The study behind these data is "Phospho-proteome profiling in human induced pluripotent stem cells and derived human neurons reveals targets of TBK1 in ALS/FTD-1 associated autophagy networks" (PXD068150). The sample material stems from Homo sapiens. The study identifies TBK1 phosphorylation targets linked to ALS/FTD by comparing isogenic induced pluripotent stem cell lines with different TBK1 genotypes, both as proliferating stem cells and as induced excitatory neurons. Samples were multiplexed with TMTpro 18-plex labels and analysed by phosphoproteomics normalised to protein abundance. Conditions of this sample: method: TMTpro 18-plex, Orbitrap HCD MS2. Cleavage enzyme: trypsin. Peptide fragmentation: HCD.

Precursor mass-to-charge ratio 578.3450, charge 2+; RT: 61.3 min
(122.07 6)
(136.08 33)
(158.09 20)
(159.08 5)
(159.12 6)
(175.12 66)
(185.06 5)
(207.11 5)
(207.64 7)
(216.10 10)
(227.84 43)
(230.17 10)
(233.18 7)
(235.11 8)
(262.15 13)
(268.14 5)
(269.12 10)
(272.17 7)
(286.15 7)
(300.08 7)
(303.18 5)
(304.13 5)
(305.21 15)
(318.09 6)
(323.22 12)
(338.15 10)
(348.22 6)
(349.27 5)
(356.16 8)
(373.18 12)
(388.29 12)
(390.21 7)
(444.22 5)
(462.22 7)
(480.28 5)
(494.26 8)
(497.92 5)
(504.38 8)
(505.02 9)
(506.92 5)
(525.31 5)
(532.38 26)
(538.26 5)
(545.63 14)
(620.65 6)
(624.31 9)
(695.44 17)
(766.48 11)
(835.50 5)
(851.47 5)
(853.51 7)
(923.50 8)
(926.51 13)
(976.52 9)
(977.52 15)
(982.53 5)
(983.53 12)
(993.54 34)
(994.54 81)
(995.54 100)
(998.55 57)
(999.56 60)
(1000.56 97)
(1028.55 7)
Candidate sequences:
1. [TMTpro]-KVYASQR: 50%
2. K[TMTpro]VYASQR: 25%
The peaks do not settle the modification site.
Observed mass: 1154.675 Da
Peak assignments for the leading candidate: imm. Y = 136.08 | y1-NH3+ = 158.09 | y1+ = 175.12 | y2-NH3+ = 286.15 | y2+ = 303.18 | intact tag = 305.21 | y3-NH3+ = 373.18 | y3+ = 390.21 | y4-NH3+ = 444.22 | a2+ = 504.38 | b2+ = 532.38 | y5+ = 624.31 | b3+ = 695.44 | b4+ = 766.48 | b5-H2O+ = 835.50 | b5+ = 853.51